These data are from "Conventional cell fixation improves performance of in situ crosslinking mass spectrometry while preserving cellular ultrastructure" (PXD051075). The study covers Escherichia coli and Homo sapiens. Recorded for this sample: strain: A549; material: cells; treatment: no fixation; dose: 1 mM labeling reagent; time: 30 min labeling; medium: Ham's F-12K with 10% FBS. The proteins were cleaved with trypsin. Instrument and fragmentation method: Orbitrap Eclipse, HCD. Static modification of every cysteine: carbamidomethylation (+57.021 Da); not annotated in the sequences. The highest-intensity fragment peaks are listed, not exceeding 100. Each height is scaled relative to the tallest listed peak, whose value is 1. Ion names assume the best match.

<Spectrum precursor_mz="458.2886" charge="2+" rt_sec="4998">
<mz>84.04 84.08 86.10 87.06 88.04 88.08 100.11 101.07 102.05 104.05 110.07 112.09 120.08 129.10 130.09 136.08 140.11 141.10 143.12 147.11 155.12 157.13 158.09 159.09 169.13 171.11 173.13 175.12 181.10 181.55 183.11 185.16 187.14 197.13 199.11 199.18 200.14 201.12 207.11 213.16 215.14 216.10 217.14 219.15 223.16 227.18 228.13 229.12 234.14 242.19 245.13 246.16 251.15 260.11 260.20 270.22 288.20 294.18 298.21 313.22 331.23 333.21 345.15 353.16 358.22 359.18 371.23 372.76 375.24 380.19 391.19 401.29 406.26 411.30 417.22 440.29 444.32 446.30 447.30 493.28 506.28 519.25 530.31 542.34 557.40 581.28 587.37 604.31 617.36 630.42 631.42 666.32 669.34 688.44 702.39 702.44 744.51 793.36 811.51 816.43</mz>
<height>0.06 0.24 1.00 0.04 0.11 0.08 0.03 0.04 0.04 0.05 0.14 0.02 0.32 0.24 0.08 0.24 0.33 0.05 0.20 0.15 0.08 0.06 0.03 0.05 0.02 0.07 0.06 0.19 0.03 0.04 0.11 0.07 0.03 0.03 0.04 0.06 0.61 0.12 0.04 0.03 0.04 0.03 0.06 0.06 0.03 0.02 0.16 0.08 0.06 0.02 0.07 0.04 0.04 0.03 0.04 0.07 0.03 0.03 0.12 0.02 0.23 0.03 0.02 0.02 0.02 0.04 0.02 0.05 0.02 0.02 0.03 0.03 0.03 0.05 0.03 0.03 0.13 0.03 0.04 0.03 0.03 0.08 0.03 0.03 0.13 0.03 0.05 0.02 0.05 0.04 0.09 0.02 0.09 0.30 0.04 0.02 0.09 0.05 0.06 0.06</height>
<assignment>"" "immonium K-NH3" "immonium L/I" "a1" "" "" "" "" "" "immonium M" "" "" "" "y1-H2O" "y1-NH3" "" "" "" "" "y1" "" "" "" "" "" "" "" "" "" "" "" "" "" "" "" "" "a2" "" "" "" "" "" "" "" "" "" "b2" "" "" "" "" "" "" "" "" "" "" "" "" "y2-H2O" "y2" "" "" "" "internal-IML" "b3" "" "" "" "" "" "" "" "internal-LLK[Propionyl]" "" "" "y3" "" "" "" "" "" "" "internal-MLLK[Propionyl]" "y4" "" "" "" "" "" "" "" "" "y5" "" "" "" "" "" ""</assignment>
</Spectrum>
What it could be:
1. NIMLLK[Propionyl]K: 90%
Modified residues: propionylation on K6 | Monoisotopic mass: 914.5623 Da | Mass error: +0.4 ppm | Bonds covered: 5 of 6 | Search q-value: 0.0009 | From protein: Cold shock domain-containing protein E1 (CSDE1, O75534)